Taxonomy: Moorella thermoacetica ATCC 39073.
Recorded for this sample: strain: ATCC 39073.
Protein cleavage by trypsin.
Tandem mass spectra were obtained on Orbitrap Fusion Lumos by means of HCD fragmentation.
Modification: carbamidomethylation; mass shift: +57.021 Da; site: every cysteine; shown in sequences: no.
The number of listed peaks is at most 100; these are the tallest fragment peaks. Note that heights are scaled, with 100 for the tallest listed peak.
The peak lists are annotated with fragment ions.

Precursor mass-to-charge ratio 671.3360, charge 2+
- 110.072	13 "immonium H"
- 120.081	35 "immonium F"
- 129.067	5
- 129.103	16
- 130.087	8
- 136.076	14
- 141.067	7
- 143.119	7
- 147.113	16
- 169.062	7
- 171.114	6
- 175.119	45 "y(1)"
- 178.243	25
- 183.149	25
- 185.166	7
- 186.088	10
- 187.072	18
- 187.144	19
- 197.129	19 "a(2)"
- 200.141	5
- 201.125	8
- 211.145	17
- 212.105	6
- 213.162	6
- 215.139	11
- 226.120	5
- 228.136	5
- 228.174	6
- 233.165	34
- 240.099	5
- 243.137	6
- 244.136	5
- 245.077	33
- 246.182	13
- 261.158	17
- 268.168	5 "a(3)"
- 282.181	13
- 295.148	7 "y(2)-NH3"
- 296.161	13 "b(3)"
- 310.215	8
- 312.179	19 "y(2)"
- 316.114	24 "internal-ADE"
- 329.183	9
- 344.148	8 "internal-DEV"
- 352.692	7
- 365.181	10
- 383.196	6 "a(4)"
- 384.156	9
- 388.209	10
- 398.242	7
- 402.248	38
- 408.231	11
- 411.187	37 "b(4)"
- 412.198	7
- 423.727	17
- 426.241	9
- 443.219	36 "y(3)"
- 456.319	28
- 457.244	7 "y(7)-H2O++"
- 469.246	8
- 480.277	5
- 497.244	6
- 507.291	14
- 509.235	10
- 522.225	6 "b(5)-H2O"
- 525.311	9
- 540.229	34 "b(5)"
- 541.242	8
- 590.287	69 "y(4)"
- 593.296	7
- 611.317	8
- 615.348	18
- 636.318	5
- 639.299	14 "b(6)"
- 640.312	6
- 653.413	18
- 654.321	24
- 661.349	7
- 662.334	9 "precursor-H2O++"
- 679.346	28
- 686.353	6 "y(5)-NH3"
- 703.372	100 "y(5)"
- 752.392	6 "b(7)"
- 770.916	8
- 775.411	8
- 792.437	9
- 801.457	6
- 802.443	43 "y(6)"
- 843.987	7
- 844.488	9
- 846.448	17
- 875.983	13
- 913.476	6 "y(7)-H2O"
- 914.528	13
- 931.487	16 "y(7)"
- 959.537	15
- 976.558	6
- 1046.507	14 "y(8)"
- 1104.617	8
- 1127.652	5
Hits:
1) (pyro)-QIADEVLFMHR: confident
Mods: cyclisation to pyroglutamate on the N-terminus | Formula: C60H92N16O17S | Error: +2.0 ppm | Share of listed intensity explained: 41% | Cleavages seen: 8 of 10 | Precursor neutral mass: 1340.657 Da | Order taken from the database: Q1-A3